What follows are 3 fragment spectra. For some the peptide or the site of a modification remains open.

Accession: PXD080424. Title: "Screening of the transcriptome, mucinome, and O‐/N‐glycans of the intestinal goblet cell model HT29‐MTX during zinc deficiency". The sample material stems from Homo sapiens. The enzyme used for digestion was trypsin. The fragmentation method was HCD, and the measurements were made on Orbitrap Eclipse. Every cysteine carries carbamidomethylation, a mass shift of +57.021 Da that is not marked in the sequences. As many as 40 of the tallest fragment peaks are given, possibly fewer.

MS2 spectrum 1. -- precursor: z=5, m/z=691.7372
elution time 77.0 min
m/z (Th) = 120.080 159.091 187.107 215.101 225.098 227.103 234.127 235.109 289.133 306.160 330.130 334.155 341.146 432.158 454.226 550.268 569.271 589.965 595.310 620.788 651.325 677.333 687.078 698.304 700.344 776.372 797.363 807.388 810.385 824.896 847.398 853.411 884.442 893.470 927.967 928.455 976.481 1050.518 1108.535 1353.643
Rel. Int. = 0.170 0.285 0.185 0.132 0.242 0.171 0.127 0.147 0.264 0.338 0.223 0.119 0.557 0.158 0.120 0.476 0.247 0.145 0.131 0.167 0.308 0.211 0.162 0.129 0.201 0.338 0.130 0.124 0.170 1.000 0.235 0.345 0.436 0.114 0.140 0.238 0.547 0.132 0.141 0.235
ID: CTWTKWFDIDFPSPGPHGGDKETYNNIIR as its M+3 isotope [60%]; another sequence or form [40%]
Precursor neutral mass: 3453.650 Da (M+3 peak)
Ions assigned: 893.47 [y7], 884.44 [y16++], 589.97 [y16+++], 927.97 [y17++], 976.48 [y18++], 651.33 [y18+++], 700.34 [y19+++], 776.37 [y21+++], 120.08 [immonium F], 159.09 [immonium W]

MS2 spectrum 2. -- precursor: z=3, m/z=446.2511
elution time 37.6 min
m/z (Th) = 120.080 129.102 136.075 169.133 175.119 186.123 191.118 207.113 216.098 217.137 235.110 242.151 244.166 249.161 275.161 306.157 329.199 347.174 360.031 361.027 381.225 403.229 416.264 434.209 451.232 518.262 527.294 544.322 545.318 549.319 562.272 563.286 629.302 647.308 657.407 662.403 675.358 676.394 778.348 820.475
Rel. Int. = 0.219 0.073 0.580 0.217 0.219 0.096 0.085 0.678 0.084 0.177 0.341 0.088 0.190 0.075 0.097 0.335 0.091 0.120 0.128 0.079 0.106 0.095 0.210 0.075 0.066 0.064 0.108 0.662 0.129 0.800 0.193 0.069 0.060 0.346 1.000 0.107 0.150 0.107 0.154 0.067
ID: not identified
Precursor neutral mass: 1335.731 Da

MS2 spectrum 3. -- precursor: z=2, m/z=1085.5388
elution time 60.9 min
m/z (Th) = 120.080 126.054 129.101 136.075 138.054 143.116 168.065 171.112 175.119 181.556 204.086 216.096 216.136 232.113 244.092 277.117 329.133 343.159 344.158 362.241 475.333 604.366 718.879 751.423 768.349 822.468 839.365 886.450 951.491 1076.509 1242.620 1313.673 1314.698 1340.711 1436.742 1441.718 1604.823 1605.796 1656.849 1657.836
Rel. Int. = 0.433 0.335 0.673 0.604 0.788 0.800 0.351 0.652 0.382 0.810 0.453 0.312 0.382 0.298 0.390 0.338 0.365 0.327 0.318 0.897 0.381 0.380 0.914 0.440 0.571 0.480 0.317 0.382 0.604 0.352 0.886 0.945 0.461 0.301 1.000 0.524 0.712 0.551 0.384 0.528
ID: GIVDQ[+0.9840]SQQAYQEAFEISKK [50%]; GIVDQSQ[+0.9840]QAYQEAFEISKK [35%]; GIVDQSQQAYQEAFEISKK as its M+1 isotope [5%]
Precursor neutral mass: 2169.063 Da
Ions assigned (top candidate): 362.24 [y3], 475.33 [y4], 604.37 [y5], 751.42 [y6], 822.47 [y7], 1242.62 [y10], 1313.67 [y11], 1441.72 [y12], 1656.85 [y14], 171.11 [b2], 129.10 [y1-H2O], 143.12 [a2], 344.16 [SQQ internal], 120.08 [immonium F], 136.08 [immonium Y]